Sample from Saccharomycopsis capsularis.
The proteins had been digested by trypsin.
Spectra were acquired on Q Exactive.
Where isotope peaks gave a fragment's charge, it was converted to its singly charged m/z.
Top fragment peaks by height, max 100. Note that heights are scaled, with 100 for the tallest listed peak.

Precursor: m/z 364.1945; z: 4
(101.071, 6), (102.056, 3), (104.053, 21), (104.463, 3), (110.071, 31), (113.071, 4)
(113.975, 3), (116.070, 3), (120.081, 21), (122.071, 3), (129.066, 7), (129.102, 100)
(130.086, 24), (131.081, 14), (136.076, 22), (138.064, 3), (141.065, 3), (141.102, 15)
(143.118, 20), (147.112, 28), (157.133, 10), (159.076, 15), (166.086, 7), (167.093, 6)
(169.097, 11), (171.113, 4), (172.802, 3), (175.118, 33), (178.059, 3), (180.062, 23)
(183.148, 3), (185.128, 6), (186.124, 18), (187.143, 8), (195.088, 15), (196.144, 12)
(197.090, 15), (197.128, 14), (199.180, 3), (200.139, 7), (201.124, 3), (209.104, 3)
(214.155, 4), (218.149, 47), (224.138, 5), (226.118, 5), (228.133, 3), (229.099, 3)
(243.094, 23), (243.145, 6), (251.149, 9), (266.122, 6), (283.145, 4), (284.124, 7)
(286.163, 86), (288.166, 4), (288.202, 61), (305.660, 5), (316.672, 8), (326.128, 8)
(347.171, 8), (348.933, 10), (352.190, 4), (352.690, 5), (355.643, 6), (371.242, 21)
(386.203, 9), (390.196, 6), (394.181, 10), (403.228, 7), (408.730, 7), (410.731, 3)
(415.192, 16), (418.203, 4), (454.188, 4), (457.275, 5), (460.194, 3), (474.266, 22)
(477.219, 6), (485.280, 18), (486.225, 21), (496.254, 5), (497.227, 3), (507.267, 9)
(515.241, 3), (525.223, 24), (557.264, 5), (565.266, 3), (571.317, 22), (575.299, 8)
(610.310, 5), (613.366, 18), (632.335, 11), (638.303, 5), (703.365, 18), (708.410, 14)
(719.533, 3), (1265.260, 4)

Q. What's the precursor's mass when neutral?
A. 1452.749 Da, i.e. (m/z − 1.00728) × 4.

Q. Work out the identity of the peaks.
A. 129.102 -> y1-H2O; 218.149 -> y2; 110.071 -> H immonium; 147.112 -> y1; 130.086 -> y1-NH3; 525.223 -> b6; 104.053 -> M immonium; 703.365 -> y8; 632.335 -> y7; 326.128 -> b3; 316.672 -> y7++; 408.730 -> y9++; 200.139 -> y2-H2O; 390.196 -> y4; 167.093 -> y3++; 243.145 -> internal GGK; 266.122 -> internal GHA; 638.303 -> b7; 610.310 -> b14-NH3++; 352.190 -> y8++; 454.188 -> b5; 288.166 -> y6++; 497.227 -> a6; 201.124 -> y2-NH3

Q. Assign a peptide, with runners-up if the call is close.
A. MGHAGAIIAGGKGDAK (confidence 0.99)